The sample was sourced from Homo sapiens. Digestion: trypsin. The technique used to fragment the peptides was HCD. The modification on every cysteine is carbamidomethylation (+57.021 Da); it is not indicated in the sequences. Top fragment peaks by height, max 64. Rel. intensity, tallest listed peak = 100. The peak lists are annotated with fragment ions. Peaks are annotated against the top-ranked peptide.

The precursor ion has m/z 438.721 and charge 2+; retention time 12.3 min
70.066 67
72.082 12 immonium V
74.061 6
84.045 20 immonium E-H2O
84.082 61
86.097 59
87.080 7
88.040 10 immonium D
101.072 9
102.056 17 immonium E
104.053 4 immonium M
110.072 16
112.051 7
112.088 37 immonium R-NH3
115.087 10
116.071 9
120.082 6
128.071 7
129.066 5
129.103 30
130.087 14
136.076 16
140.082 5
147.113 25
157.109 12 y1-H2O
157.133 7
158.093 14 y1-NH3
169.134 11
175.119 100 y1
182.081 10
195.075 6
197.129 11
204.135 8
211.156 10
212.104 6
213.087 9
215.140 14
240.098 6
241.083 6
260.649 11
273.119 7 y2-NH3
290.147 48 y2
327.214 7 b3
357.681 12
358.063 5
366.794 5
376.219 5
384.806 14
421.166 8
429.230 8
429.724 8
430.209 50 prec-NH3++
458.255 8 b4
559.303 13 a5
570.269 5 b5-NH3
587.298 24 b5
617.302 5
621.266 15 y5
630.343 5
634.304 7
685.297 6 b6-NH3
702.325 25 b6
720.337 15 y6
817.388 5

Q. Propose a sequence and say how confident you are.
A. RVAMEDR
Estimated confidence: 99%
Next best: nothing close